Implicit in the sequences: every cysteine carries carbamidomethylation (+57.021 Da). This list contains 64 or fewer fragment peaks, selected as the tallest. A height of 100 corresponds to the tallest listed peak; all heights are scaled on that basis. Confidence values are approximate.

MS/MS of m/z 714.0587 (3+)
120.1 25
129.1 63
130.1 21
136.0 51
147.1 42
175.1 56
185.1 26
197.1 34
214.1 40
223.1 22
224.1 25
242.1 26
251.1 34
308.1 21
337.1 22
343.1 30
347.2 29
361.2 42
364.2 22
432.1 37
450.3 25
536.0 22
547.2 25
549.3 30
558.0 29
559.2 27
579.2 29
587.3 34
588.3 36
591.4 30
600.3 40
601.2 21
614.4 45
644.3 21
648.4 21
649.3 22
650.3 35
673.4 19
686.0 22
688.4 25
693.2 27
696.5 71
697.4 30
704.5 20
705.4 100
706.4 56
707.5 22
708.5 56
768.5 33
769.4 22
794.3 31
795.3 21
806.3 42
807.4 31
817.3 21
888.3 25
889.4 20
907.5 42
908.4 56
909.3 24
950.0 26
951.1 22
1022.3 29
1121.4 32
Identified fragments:
147.1 y(1)
347.2 y(3)
547.2 y(5)
648.4 y(6)
705.4 y(7)
806.3 y(8)
907.5 y(9)
768.5 y(15)++
950.0 y(18)++
242.1 b(2)
129.1 y(1)-H2O
688.4 y(7)-NH3
337.1 b(3)-H2O
450.3 b(4)-H2O
587.3 b(5)-H2O
558.0 b(10)-H2O++
214.1 a(2)
224.1 b(2)-H2O or y(4)++
706.4 y(7) M+1
Putative peptide: QIILHPQSNTTTTGTTVTVK
Est. probability: 99%
Chemical formula: C92H158N26O32
Calculated monoisotopic mass: 2139.1535 Da
Mass error: +0.3 ppm
Intensity explained: 34%
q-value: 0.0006
Precursor neutral mass: 2139.154 Da
Order taken from the database: Q1-I2, I3-H5, P6-T11, T16-V17, T18-V19

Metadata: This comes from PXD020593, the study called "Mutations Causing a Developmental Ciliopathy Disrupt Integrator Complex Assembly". Species listed for the study: Drosophila melanogaster and Homo sapiens. The digestion used trypsin. Data were collected on Orbitrap Fusion. Fragment masses are of low resolution, good to about 0.5 m/z.